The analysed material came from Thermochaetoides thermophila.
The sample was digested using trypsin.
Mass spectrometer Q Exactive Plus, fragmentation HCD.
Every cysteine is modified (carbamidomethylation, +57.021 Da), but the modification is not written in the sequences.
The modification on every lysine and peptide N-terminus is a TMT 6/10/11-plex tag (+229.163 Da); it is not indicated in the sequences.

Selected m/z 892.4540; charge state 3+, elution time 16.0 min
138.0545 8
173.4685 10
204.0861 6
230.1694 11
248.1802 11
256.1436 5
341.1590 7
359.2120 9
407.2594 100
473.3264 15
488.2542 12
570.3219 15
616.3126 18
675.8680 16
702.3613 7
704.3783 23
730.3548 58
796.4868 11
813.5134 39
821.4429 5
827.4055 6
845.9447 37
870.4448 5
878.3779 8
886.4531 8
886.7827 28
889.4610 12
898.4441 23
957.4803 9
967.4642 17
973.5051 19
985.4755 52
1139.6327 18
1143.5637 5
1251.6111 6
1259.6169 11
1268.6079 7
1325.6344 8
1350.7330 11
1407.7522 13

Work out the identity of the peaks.
  473.3264 y2
  813.5134 y5
  407.2594 y5^2
  1139.6327 y8
  570.3219 y8^2
  1350.7330 y10
  675.8680 y10^2
  1407.7522 y11
  704.3783 y11^2
  845.9447 y13^2
  889.4610 y14^2
  973.5051 y16^2
  359.2120 b1
  488.2542 b2
  616.3126 b3
  730.3548 b4
  827.4055 b5
  898.4441 b6
  985.4755 b7
  1268.6079 b9
  1325.6344 b10
  796.4868 y5-NH3
  967.4642 b7-H2O
  702.3613 a4
  870.4448 a6
  957.4803 a7
  886.4531 prec-H2O^3
  886.7827 prec-NH3^3
  341.1590 internal PWG
  230.1694 intact tag

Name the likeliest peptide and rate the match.
EEQNPASPWGPNPNDPSRPK
Confidence: 0.99
Competing matches: nothing close